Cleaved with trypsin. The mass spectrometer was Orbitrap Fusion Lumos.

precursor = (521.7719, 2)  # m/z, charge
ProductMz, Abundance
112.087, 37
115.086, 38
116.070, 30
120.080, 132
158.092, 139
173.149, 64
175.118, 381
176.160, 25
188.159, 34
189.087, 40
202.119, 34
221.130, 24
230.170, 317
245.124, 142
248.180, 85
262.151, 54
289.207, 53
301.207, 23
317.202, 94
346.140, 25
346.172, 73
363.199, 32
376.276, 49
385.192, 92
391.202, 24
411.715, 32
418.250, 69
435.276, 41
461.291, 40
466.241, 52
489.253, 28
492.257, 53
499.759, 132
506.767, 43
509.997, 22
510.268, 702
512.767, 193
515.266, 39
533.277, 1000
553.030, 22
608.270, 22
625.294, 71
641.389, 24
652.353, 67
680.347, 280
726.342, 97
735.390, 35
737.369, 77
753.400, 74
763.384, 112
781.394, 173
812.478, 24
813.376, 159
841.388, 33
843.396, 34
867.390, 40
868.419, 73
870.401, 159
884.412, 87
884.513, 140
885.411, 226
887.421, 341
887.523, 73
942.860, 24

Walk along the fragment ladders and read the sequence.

The neutral mass is 1041.529 Da for the 2+ precursor at m/z 521.7719.

The y ladder begins at 19.018 (water plus a proton) and is read from the C-terminus:
y1 175.118: +156.100 = R
y2 262.151: +87.033 = S
y3 363.199: +101.048 = T
y4 510.268: +147.069 = F
y5 625.294: +115.026 = D
y6 726.342: +101.048 = T
Taking the last y ion from MH+ leaves 316.19 = S with the terminal +229.16

The b series goes from the N-terminus, and its starting value is a proton (1.007):
b1 317.202: +316.195 = S with the terminal +229.16
b2 418.250: +101.048 = T
b3 533.277: +115.027 = D
b4 680.347: +147.070 = F
b5 781.394: +101.047 = T
b6 868.419: +87.025 = S
MH+ - H2O - last b ion: 156.11 = R

The peptide that matches is (tmt)-STDFTSR, with a calculated mass of 1041.529 Da.

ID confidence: 0.99
Interpreted peaks:
m/z 533.28: b3
m/z 510.27: y4
m/z 175.12: y1
m/z 230.17: whole tag
m/z 680.35: b4
m/z 512.77: prec-H2O++
m/z 781.39: b5
m/z 245.12: y2-NH3
m/z 158.09: y1-NH3
m/z 120.08: immonium F
m/z 763.38: b5-H2O
m/z 726.34: y6
m/z 317.20: b1
m/z 753.40: a5
m/z 346.17: y3-NH3
m/z 868.42: b6
m/z 625.29: y5
m/z 418.25: b2
m/z 652.35: a4
m/z 262.15: y2
m/z 289.21: a1
m/z 492.26: y4-H2O
m/z 189.09: int TS
m/z 515.27: b3-H2O
m/z 112.09: immonium R-NH3
m/z 363.20: y3
m/z 608.27: y5-NH3